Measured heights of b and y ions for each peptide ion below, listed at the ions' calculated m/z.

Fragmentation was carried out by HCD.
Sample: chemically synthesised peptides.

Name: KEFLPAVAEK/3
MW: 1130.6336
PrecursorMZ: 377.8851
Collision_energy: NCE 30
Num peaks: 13
147.113 556 y1
258.145 719 b2
276.155 222 y2
307.679 300 y6^2
308.179 82 b5^2
347.193 696 y3
405.213 433 b3
446.261 516 y4
517.298 453 y5
518.297 999 b4
614.351 263 y6
615.350 67 b5
686.387 151 b6

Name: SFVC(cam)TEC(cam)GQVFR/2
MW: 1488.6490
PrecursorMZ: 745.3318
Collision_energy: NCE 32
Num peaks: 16
175.119 169 y1
235.108 999 b2
322.187 222 y2
334.176 221 b3
383.687 11 y6^2
421.256 136 y3
494.207 28 b4
549.314 48 y4
578.747 86 y9^2
595.254 9 b5
606.336 236 y5
766.366 392 y6
895.409 363 y7
996.457 611 y8
1156.487 740 y9
1255.556 209 y10

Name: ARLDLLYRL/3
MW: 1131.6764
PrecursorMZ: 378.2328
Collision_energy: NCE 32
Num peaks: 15
132.102 6 y1
226.137 3 y3^2
228.146 61 b2
228.632 12 b4^2
282.679 4 y4^2
288.203 52 y2
341.230 28 b3
451.266 713 y3
453.276 9 y7^2
456.257 999 b4
531.327 2 y8^2
564.350 177 y4
569.341 261 b5
677.434 11 y5
682.425 7 b6

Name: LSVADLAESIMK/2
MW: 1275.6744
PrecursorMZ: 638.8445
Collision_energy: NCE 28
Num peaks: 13
147.113 97 y1
201.123 368 b2
300.192 95 b3
371.229 46 b4
478.269 91 y4
486.256 90 b5
607.312 149 y5
678.349 418 y6
791.433 236 y7
906.460 634 y8
977.497 999 y9
1076.566 482 y10
1163.598 275 y11

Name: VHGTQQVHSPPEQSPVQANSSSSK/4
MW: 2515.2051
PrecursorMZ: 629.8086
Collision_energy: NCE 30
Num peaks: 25
147.113 160 y1
161.092 53 y3^2
234.145 71 y2
237.135 261 b2
321.177 90 y3
404.693 88 y8^2
433.214 91 b12^3
495.241 161 y5
502.754 696 y10^2
504.911 128 b14^3
536.270 197 b10^2
537.262 94 b15^3
546.270 166 y11^2
609.284 425 y6
610.299 159 y12^2
649.318 728 b12^2
680.321 672 y7
713.347 571 b13^2
756.863 910 b14^2
808.380 999 y8
854.924 114 b16^2
907.448 300 y9
974.480 182 b9
1004.501 528 y10
1091.533 101 y11

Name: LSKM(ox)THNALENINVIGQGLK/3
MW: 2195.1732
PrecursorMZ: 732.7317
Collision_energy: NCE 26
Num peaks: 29
147.113 128 y1
201.123 50 b2
317.218 96 y3
414.705 45 b7^2
445.277 24 y4
450.224 260 b8^2
502.298 372 y5
506.766 286 b9^2
571.287 408 b10^2
615.382 692 y6
628.309 711 b11^2
684.851 599 b12^2
714.451 255 y7
741.872 361 b13^2
791.406 316 b14^2
828.494 999 y8
847.948 134 b15^2
860.971 35 y16^2
876.459 37 b16^2
899.440 45 b8
968.999 46 b18^2
998.536 105 y18^2
1012.524 52 b9
1055.621 342 y10
1141.567 40 b10
1184.663 216 y11
1255.610 86 b11
1297.747 43 y12
1368.694 31 b12

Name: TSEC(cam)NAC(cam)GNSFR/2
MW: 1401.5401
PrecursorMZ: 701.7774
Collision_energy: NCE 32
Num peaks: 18
175.119 126 y1
189.087 179 b2
318.130 75 b3
322.187 97 y2
370.661 7 y6^2
409.219 177 y3
478.160 50 b4
523.262 92 y4
543.216 78 y9^2
580.284 626 y5
592.203 15 b5
663.240 60 b6
740.314 999 y6
811.352 658 y7
925.394 676 y8
1085.425 614 y9
1214.468 219 y10
1301.500 41 y11

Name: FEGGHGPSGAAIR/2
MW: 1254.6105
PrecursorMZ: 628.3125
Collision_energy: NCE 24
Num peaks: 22
175.119 125 y1
277.118 57 b2
288.203 35 y2
334.140 24 b3
359.240 31 y3
391.161 24 b4
430.277 21 y4
433.236 346 y9^2
461.746 95 y10^2
487.299 40 y5
490.257 999 y11^2
528.220 443 b5
554.778 158 y12^2
585.242 300 b6
671.383 432 y7
728.405 782 y8
769.326 19 b8
865.464 75 y9
897.385 27 b10
968.422 50 b11
979.507 127 y11
1081.506 97 b12

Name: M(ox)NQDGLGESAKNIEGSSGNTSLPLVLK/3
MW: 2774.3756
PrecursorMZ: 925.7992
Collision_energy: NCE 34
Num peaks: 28
147.113 179 y1
260.197 249 y2
262.086 328 b2
359.265 131 y3
390.144 224 b3
472.349 44 y4
505.171 90 b4
562.193 47 b5
569.402 999 y5
631.278 81 b12^2
675.277 69 b6
682.486 119 y6
732.298 24 b7
769.518 129 y7
870.566 71 y8
958.028 40 y19^2
984.609 55 y9
1019.410 40 b10
1041.630 111 y10
1051.060 54 y21^2
1128.662 85 y11
1193.627 57 y24^2
1215.694 58 y12
1261.548 36 b12
1272.716 214 y13
1401.758 156 y14
1503.674 31 b14
1628.885 36 y16

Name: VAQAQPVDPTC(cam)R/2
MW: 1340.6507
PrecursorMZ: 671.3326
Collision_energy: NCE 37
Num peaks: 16
171.113 88 b2
175.119 42 y1
299.171 226 b3
335.150 13 y2
370.208 98 b4
422.703 16 y7^2
436.197 9 y3
498.267 11 b5
533.250 999 y4
648.277 55 y5
747.345 24 y6
844.398 532 y7
972.457 46 y8
1043.494 93 y9
1171.552 8 y10
1242.590 4 y11

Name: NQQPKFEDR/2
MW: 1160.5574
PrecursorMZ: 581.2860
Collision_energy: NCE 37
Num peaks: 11
175.119 308 y1
243.109 338 b2
290.146 184 y2
371.167 117 b3
396.206 88 y6^2
419.188 78 y3
566.257 182 y4
694.352 100 y5
791.405 999 y6
872.426 13 b7
919.463 139 y7

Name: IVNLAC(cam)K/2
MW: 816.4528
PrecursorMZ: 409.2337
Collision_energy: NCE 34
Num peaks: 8
147.113 154 y1
213.160 238 b2
307.143 999 y2
327.203 171 b3
378.181 646 y3
491.265 260 y4
605.308 673 y5
704.376 544 y6

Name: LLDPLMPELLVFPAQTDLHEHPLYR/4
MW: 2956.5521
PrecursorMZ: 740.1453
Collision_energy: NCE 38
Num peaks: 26
175.119 284 y1
227.175 473 b2
338.182 73 y2
342.202 243 b3
439.255 73 b4
526.267 141 y13^3
548.319 614 y4
552.339 237 b5
640.823 96 y10^2
683.380 406 b6
685.378 475 y5
704.852 85 y11^2
740.371 454 y12^2
788.897 999 y13^2
814.421 303 y6
862.431 325 y14^2
909.475 225 b8
928.487 76 b24^3
951.480 323 y7
1022.559 234 b9
1064.564 226 y8
1135.643 88 b10
1179.591 167 y9
1280.638 184 y10
1479.734 111 y12
1576.787 155 y13